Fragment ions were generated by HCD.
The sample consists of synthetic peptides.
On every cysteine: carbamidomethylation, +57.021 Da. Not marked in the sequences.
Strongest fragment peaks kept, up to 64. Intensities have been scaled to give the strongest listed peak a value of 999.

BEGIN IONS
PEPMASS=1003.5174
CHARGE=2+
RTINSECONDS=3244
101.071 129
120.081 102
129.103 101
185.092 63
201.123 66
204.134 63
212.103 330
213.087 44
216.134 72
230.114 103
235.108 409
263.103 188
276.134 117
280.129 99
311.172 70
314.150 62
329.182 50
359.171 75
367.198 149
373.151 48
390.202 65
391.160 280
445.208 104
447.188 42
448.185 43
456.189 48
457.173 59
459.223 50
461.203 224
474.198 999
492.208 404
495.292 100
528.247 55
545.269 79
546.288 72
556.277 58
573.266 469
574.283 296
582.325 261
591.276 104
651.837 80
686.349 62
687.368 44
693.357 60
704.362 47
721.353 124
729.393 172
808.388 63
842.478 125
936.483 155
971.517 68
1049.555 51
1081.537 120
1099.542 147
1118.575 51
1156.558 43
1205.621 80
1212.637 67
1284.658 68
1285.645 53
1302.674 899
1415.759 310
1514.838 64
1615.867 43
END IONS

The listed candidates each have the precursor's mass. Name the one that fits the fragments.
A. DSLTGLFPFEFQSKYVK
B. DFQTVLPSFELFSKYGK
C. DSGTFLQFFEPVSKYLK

B. The matched b and y ions number 0 for A, 18 for B and 0 for C.

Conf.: 99%
Labelled peaks: 101.071 -> imm Q, 120.081 -> imm F, 129.103 -> y1-H2O, 185.092 -> int(PS), 201.123 -> int(TV), 204.134 -> y2, 212.103 -> int(QT-H2O), 216.134 -> int(SK), 230.114 -> int(QT), 235.108 -> a2, 263.103 -> b2, 276.134 -> int(FQ), 311.172 -> int(QTV-H2O), 329.182 -> int(QTV), 367.198 -> y3, 373.151 -> b3-H2O, 390.202 -> int(FEL), 391.160 -> b3, 461.203 -> int(PSFE), 474.198 -> b4-H2O, 492.208 -> b4, 495.292 -> y4, 573.266 -> b5-H2O, 574.283 -> int(PSFEL), 582.325 -> y5, 591.276 -> b5, 651.837 -> y11^2, 686.349 -> b6-H2O, 704.362 -> b6, 721.353 -> int(PSFELF), 729.393 -> y6, 842.478 -> y7, 971.517 -> y8, 1205.621 -> y10, 1284.658 -> y11-H2O, 1285.645 -> y11-NH3, 1302.674 -> y11, 1415.759 -> y12, 1514.838 -> y13, 1615.867 -> y14